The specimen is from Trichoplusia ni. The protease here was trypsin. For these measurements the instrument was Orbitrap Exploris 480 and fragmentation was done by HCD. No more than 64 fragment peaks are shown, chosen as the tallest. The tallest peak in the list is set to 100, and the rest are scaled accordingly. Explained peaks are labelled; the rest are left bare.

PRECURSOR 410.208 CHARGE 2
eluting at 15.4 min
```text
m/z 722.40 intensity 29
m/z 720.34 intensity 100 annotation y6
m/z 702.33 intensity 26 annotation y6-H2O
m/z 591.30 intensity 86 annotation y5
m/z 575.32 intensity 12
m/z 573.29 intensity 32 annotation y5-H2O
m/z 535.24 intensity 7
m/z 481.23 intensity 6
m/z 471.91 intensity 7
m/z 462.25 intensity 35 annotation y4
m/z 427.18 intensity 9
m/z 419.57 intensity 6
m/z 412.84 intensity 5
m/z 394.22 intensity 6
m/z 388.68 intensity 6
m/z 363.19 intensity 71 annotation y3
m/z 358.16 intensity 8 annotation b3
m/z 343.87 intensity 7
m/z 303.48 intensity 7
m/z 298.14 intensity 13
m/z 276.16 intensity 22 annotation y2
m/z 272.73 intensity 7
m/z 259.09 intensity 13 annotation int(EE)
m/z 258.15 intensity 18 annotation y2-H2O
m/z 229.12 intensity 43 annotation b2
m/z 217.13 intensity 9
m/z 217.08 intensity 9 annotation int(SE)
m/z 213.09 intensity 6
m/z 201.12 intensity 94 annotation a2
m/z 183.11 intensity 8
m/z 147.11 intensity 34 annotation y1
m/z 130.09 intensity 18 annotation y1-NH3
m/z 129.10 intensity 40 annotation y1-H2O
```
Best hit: VEEVSEK
Confidence: 0.99
Formula: C34H58N8O15
Bonds covered: 6 of 6
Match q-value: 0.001
Source protein: Ribosome-binding protein 1-like isoform X1 (LOC113504836, A0A7E5WSG9)
Residues: 193-199
Measured neutral mass: 818.401 Da
Order not fixed by the main ion series: none